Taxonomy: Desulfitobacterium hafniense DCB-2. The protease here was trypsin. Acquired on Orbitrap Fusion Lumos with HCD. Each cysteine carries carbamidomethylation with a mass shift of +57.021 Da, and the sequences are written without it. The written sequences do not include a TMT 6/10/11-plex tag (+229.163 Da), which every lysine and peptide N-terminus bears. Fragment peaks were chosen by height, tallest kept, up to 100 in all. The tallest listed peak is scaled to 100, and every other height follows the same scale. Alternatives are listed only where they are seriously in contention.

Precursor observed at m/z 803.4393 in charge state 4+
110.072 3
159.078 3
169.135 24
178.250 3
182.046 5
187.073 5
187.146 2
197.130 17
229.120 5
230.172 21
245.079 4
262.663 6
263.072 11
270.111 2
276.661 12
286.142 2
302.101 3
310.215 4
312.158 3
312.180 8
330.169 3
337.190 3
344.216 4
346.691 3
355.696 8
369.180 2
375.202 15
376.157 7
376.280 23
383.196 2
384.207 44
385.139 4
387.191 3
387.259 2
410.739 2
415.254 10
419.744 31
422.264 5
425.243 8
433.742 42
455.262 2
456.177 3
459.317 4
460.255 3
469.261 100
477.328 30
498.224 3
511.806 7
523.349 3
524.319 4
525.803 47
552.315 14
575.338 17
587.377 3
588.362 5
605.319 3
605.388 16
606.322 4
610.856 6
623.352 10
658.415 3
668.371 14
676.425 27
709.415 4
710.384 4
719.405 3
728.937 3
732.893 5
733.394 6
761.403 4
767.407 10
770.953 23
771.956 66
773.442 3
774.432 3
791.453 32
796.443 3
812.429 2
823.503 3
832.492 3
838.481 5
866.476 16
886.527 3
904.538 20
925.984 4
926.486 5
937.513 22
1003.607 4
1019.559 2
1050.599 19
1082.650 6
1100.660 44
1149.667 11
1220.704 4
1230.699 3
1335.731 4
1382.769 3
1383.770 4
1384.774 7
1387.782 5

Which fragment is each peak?
376.280 y1 +K, 477.328 y2 +T, 605.388 y3 +Q, 676.425 y4 +A, 791.453 y5 +D, 904.538 y6 +I, 1003.607 y7 +V, 1100.660 y8 +P, 344.216 b1 +N, 415.254 b2 +A, 552.315 b3 +H, 276.661 b3++, 623.352 b4 +A, 312.180 b4++, 710.384 b5 +S, 355.696 b5++, 767.407 b6 +G, 384.207 b6++, 866.476 b7 +V, 433.742 b7++, 937.513 b8 +A, 469.261 b8++, 1050.599 b9 +L, 525.803 b9++, 1149.667 b10 +V, 575.338 b10++, 1220.704 b11 +A, 610.856 b11++, 1335.731 b12 +D, 668.371 b12++, 732.893 b13++ +E, 761.403 b14++ +G, 925.984 b17++ +TID, 459.317 y2-H2O, 587.377 y3-H2O, 588.362 y3-NH3, 658.415 y4-H2O, 773.442 y5-H2O, 774.432 y5-NH3, 886.527 y6-H2O, 1082.650 y8-H2O, 606.322 b4-NH3, 346.691 b5-H2O++, 375.202 b6-H2O++, 460.255 b8-H2O++, 387.259 a2, 524.319 a3, 838.481 a7, 159.078 int. AS, 169.135 int. PV-CO, 187.073 int. AD, 197.130 int. PV, 229.120 int. ID, 245.079 int. DE, 263.072 int. DM(+15.99), 286.142 int. VAD, 302.101 int. DEG, 310.215 int. LPV, 312.158 int. TID-H2O, 330.169 int. TID, 376.157 int. IDM(+15.99), 387.191 int. GTID, 425.243 int. PVID, 110.072 immonium H, 230.172 whole tag, 733.394 b13++ 13C, 926.486 b17++ 13C

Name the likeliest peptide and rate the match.
#1 NAHASGVALVADEGTIDM(+15.99)LPVIDAQTK (prob. 99%)